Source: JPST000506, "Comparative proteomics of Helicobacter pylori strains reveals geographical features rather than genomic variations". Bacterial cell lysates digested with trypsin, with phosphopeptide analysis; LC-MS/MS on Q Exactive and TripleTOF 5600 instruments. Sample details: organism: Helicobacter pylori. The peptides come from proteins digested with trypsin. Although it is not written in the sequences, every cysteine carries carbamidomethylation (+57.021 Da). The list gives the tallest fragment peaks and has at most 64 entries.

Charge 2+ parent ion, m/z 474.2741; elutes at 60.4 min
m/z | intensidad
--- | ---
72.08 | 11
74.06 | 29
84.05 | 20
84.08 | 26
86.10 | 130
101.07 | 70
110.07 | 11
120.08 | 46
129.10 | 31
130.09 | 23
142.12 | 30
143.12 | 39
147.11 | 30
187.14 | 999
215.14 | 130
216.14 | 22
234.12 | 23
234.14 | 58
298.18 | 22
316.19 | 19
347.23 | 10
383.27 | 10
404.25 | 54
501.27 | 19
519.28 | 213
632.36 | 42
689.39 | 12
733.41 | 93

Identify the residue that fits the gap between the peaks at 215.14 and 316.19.
For a gap of 101.05, the match is threonine (T), with residue mass 101.05.

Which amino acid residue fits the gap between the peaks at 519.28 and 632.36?
Spacing 113.08 -> leucine or isoleucine (L/I), residue mass 113.08.

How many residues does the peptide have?
Number of residues: 8.

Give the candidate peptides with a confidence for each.
LTTLKDEK - 95%

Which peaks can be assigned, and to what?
{"74.06": "imm(T)", "84.05": "imm(E-18)", "84.08": "imm(K-17)", "86.10": "imm(L/I)", "129.10": "y1-18", "130.09": "y1-17", "147.11": "y1", "187.14": "a2", "215.14": "b2", "298.18": "b3-18", "316.19": "b3", "501.27": "y4-18", "519.28": "y4", "632.36": "y5", "733.41": "y6"}